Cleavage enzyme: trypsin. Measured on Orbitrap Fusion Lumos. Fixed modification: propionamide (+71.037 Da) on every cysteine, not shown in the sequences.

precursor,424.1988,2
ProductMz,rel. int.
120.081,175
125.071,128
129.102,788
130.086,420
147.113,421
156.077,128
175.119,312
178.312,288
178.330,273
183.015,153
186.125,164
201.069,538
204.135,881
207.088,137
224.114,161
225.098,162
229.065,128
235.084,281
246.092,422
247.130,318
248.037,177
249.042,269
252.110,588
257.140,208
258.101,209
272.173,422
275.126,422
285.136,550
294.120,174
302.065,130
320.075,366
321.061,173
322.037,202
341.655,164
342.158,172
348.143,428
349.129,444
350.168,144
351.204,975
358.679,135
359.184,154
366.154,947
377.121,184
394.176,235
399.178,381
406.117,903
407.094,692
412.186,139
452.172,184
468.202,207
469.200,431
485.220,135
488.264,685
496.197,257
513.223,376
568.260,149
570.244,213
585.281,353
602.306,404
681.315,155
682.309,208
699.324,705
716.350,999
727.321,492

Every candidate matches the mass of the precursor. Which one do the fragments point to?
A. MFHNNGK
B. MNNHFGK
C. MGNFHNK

Best fit: B
Matched fragment ions of the b and y series: 4 for A, 8 for B and 4 for C.

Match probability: 99%
Peak labels: 716.350: y6 | 351.204: y3 | 366.154: int NNH | 204.135: y2 | 129.102: y1-H2O | 699.324: y6-NH3 | 488.264: y4 | 246.092: b2 | 147.113: y1 | 130.086: y1-NH3 | 602.306: y5 | 399.178: int NHF | 513.223: int NNHF | 585.281: y5-NH3 | 120.081: Imm-F | 342.158: int HFG | 186.125: y2-H2O | 350.168: y6-NH3(2+) | 358.679: y6(2+) | 229.065: b2-NH3